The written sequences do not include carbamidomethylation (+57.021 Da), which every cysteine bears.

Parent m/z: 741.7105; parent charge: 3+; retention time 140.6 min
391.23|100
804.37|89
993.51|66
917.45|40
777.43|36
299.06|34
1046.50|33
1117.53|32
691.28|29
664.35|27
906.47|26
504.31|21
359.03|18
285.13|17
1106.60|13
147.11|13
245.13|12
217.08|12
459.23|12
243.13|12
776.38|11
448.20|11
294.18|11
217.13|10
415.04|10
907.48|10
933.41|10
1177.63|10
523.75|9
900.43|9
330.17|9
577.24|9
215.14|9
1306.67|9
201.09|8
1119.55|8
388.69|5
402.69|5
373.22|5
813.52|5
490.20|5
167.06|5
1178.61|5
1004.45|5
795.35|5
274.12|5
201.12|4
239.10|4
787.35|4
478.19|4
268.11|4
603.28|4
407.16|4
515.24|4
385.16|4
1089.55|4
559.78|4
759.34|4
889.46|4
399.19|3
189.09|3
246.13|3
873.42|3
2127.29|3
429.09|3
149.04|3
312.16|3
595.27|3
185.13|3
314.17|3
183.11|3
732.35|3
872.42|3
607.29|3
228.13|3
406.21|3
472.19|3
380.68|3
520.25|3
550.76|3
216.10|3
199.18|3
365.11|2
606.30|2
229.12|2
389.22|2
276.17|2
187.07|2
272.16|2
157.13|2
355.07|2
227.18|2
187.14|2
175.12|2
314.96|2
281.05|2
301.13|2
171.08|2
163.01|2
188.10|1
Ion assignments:
y1	147.11
y2	294.18
y3	391.23
y4	504.31
y5	664.35
y6	777.43
y6++	389.22
y7	906.47
y8	993.51
y9	1106.60
y10	1177.63
y11	1306.67
b2	285.13
b3	448.20
b4	577.24
b5	691.28
b6	804.37
b6++	402.69
b7	917.45
b7++	459.23
b8	1046.50
b8++	523.75
b9	1117.53
y2-H2O	276.17
y3-H2O	373.22
y7-NH3	889.46
y9-NH3	1089.55
b6-NH3	787.35
b7-NH3	900.43
b8-NH3++	515.24
b9-NH3++	550.76
b10-NH3++	607.29
a6	776.38
internal AL-CO	157.13
internal LS-H2O	183.11
internal AL	185.13
internal SE-CO	189.09
internal LL-CO	199.18
internal EA	201.09
internal LS	201.12
internal LE-CO	215.14
internal SE	217.08
internal PF-CO	217.13
internal LL	227.18
internal NL	228.13
internal LE	243.13
internal PF	245.13
internal IC-CO	246.13
internal ALS	272.16
internal IC	274.12
internal HY	301.13
internal LSE-H2O	312.16
internal LEA	314.17
internal LSE	330.17
internal YEN	407.16
internal SEIC	490.20
Likeliest peptide: FHYENLLEALSEICLPFK
Confidence: 0.99
Modifications: only the fixed ones; Molecular formula: C104H155N23O29S; Explained intensity: 79%; Bond coverage: 16 of 17; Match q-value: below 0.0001; From protein: Cell division inhibitor SULA (sulA, Q6ML18); Organism: Bdellovibrio bacteriovorus; Precursor neutral mass: 2222.110 Da

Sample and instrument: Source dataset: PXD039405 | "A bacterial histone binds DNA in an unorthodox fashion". Sample details: organism: Bdellovibrio bacteriovorus; material: cells; extract: whole cell extract; method: Q Exactive, HCD, 120 min gradient. enzyme=trypsin. Spectra were acquired by HCD fragmentation.